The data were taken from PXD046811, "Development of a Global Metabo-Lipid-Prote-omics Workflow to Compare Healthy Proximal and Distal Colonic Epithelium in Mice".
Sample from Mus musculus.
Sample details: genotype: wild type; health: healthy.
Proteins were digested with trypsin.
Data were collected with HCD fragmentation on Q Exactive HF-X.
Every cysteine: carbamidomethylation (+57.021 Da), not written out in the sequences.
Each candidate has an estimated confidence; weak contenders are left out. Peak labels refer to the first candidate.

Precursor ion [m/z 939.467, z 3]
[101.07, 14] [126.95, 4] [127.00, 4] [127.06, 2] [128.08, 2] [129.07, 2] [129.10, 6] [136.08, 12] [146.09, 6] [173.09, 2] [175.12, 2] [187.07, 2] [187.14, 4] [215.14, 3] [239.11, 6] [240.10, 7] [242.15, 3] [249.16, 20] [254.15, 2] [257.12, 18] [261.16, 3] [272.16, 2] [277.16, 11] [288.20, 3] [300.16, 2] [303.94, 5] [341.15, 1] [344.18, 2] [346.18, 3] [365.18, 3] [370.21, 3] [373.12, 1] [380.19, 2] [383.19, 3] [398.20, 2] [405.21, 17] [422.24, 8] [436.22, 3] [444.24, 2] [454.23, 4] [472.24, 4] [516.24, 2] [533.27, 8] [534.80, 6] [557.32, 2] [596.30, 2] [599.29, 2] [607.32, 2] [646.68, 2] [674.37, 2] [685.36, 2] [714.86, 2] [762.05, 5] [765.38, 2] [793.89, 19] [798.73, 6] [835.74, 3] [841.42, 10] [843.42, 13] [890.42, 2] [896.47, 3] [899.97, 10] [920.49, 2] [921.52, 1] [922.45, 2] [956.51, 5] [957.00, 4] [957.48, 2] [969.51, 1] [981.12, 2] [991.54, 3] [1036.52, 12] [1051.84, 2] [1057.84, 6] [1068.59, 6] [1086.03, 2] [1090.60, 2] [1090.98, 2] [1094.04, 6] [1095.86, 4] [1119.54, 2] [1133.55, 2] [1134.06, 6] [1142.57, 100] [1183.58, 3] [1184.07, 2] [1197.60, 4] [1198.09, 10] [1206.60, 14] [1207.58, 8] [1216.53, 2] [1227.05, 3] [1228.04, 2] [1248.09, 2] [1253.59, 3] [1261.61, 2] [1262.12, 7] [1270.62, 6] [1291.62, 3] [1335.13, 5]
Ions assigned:
y1: 175.12
y3: 346.18
y6: 685.36
y9: 1068.59
y9 2+: 534.80
y12 2+: 714.86
y13 2+: 765.38
y14 2+: 793.89
y15 2+: 843.42
y16 2+: 899.97
y17 2+: 956.51
y18 2+: 1036.52
y19 2+: 1094.04
y20 2+: 1142.57
y21 2+: 1206.60
y22 2+: 1270.62
b2: 277.16
b3: 405.21
b4: 533.27
y20-H2O 2+: 1133.55
y20-NH3 2+: 1134.06
y21-NH3 2+: 1198.09
y22-H2O 2+: 1261.61
y22-NH3 2+: 1262.12
b4-NH3: 516.24
a2: 249.16
int LQ: 242.15
int QQ: 257.12
int QPD: 341.15
int LQQ: 370.21
int PDC: 373.12
int PLEN: 454.23
int PDCLL: 599.29
imm Q: 101.07
imm Y: 136.08
Best candidate: YLQQPDCLLVGTNMDNRLPLENGR [secure]
Molecular formula: C119H194N36O39S2; Calculated mass: 2815.3745 Da; Cleavages seen: 15 of 23; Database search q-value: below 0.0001; Precursor neutral mass: 2815.379 Da